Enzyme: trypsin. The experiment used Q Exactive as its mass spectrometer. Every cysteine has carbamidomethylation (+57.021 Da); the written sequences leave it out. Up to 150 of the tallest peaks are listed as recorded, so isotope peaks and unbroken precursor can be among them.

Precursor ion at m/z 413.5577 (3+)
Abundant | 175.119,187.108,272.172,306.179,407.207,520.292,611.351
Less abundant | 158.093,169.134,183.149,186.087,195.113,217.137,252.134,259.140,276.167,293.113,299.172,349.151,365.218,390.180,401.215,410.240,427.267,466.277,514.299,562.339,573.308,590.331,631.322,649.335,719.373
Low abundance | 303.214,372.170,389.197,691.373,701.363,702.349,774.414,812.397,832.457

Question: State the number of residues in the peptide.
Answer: The peptide has 10 residues.

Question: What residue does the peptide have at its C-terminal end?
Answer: R = arginine.

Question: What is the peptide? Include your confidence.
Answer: KLGQYEIMTR [99%]

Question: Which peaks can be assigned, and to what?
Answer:
ion	m/z
y3	407.207
y4	520.292
y1	175.119
y2	276.167
y5-H2O	631.322
y2-NH3	259.140
y5	649.335
b4-NH3	410.240
b6	719.373
b5	590.331
b4	427.267
y4-NH3^2+	252.134
int. GQ	186.087
int. GQY	349.151
y3-NH3	390.180
b5-NH3	573.308
y1-NH3	158.093
int. YE	293.113
a5	562.339
int. LGQ	299.172
y3-H2O	389.197
a6	691.373
b6-NH3	702.349
b6-H2O	701.363
y6	812.397
b7	832.457

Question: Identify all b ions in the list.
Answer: b4, b5, b6 and b7.

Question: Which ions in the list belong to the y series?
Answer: y1, y2, y3, y4, y5 and y6.